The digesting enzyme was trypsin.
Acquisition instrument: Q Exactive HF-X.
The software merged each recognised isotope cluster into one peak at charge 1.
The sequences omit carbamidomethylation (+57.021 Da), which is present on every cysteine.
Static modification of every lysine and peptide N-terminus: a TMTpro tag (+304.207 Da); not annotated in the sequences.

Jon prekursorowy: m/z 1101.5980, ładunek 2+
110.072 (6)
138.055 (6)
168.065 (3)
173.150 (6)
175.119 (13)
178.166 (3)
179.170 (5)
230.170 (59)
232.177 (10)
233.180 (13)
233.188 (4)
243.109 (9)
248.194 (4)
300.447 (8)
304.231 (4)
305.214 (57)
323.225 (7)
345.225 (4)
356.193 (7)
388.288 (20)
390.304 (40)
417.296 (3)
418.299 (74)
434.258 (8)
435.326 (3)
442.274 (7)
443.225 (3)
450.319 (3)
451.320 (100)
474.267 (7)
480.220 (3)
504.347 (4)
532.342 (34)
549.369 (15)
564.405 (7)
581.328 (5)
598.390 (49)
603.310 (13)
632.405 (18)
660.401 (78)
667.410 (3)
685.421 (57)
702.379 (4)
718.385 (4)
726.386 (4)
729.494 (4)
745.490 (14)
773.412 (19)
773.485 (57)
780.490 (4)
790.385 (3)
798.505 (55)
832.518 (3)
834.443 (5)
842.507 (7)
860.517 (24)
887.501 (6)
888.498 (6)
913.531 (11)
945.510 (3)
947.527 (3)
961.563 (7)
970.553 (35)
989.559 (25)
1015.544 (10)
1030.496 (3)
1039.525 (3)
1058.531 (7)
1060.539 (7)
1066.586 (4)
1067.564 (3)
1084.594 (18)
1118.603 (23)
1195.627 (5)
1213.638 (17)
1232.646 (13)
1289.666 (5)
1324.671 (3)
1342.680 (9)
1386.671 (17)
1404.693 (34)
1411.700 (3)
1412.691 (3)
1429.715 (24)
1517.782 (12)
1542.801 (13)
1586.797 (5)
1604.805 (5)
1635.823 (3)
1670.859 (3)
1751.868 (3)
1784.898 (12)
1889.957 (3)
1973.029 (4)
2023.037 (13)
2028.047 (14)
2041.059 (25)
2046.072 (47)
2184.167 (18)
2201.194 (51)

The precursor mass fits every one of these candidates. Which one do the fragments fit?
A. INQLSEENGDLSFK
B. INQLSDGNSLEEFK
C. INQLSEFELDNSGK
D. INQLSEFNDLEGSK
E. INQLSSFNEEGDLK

A, peptide INQLSEENGDLSFK. How many b and y ions does each candidate match? 26 for A, 14 for B, 15 for C, 15 for D and 13 for E.

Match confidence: near certain, 99%
Peak labels: 451.320 y1, 598.390 y2, 685.421 y3, 798.505 y4, 913.531 y5, 970.553 y6, 1084.594 y7, 1213.638 y8, 1342.680 y9, 1429.715 y10, 1542.801 y11, 1670.859 y12, 1784.898 y13, 418.299 b1, 532.342 b2, 660.401 b3, 773.485 b4, 860.517 b5, 989.559 b6, 1118.603 b7, 1232.646 b8, 1289.666 b9, 1404.693 b10, 1517.782 b11, 1604.805 b12, 1751.868 b13, 667.410 y3-H2O, 780.490 y4-H2O, 1066.586 y7-H2O, 1067.564 y7-NH3, 1195.627 y8-H2O, 1324.671 y9-H2O, 1411.700 y10-H2O, 1412.691 y10-NH3, 842.507 b5-H2O, 1386.671 b10-H2O, 1586.797 b12-H2O, 390.304 a1, 504.347 a2, 632.405 a3, 745.490 a4, 832.518 a5, 961.563 a6, 243.109 NQ internal, 356.193 NQL internal, 443.225 NQLS internal, 305.214 cleaved tag